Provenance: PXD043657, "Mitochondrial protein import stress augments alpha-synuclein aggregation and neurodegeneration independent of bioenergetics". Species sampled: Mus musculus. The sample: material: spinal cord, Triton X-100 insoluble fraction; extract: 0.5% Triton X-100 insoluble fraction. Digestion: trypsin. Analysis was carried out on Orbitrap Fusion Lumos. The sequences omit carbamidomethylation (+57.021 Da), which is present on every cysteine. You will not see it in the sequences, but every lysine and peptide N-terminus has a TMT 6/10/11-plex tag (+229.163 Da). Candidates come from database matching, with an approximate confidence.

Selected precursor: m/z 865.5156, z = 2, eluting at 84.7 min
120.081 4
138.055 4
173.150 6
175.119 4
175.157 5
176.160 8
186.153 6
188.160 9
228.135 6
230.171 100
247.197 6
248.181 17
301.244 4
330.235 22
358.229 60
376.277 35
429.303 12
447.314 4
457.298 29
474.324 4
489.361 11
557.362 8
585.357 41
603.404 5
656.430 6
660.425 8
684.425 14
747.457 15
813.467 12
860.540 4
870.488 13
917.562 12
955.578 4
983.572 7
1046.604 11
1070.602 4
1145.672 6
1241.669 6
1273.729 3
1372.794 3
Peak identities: 376.277 = y1 +K, 489.361 = y2 +I, 603.404 = y3 +N, 660.425 = y4 +G, 747.457 = y5 +S, 860.540 = y6 +L, 917.562 = y7 +G, 1046.604 = y8 +E, 1145.672 = y9 +V, 1273.729 = y10 +Q, 1372.794 = y11 +V, 358.229 = b1 +Q, 457.298 = b2 +V, 585.357 = b3 +Q, 684.425 = b4 +V, 813.467 = b5 +E, 870.488 = b6 +G, 983.572 = b7 +L, 1070.602 = b8 +S, 1241.669 = b10 +GN, 330.235 = a1, 429.303 = a2, 557.362 = a3, 656.430 = a4, 955.578 = a7, 228.135 = int(VQ), 230.171 = cleaved tag
First choice: QVQVEGLSGNIK
Confidence: 99%
Runners-up: none
Modifications: only the fixed ones | Molecular formula: C70[13C]8H134N18[15N]2O23 | Share of listed intensity explained: 85% | Cleavages seen: 11 of 11 | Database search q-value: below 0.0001 | Protein: Glutamate receptor 2 (Gria2, P23819) | Position in protein: 350-361 | Species: Mus musculus | Precursor neutral mass: 1729.017 Da